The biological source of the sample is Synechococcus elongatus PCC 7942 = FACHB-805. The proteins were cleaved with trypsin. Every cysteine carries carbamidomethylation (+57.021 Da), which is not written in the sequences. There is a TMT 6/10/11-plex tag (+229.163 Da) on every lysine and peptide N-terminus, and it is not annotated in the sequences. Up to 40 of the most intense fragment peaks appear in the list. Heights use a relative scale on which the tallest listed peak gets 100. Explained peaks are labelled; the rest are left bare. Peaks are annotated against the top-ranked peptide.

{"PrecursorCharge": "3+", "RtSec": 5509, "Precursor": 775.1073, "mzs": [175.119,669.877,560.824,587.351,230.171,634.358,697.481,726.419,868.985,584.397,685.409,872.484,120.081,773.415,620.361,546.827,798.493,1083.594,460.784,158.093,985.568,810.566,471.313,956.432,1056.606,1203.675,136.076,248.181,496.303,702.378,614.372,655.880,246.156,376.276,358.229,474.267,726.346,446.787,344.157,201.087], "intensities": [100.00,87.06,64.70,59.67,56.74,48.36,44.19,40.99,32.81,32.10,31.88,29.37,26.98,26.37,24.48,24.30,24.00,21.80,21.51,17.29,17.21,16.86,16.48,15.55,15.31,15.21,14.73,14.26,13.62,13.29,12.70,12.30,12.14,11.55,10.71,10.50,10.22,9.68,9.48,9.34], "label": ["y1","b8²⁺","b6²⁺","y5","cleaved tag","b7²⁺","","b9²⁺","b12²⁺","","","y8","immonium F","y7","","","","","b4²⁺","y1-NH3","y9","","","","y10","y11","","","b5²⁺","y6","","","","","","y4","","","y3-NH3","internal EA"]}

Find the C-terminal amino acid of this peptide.
R (arginine).

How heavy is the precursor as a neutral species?
First m/z − 1.00728, then × 3: 2322.300 Da.

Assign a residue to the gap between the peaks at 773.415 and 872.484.
The two peaks differ by 99.069; this matches valine (V), residue mass 99.068.

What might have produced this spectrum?
GFKEAEFAIVADIIADR (confidence 0.99)
Probably mixed in: QLILLAEDQLTEYSTEAR (3+), giving 246.156 y2, 471.313 b2, 584.397 b3, 697.481 b4, 726.346 y6, 810.566 b5, 956.432 y8